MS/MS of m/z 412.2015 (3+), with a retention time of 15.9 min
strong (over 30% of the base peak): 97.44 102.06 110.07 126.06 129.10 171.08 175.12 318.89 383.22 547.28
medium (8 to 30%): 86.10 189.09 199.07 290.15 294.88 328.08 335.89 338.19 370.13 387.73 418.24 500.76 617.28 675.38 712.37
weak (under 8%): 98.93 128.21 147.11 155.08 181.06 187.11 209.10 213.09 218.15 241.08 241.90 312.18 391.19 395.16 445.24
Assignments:
a1 102.06
y1 175.12
a2 189.09
b2-H2O 199.07
y2 290.15
y5 2+ 338.19
y6 2+ 387.73
y3 418.24
y7 2+ 445.24
y8-H2O 2+ 500.76
y4 547.28
y5 675.38
Ranking:
  ESEDVKEKDR [near certain, 99%]
PTMs: none | Calculated monoisotopic mass: 1233.5837 Da | Error: -0.8 ppm | Matched intensity: 34% | Taxon: Mus musculus | Neutral mass: 1233.583 Da

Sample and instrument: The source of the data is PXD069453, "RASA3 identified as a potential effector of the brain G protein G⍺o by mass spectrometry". This sample is of Mus musculus origin. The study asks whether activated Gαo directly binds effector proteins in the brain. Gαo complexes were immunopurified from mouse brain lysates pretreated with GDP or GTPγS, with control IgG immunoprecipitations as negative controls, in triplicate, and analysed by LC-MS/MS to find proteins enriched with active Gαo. Sample details: material: whole brain lysate immunoprecipitate; treatment: anti-Gαo IP, GTPγS; dose: 100 µM nucleotide; extract: gel plug in-gel tryptic digest. The proteins had been digested by trypsin. The spectra come from Q Exactive Plus, and fragmentation was by HCD.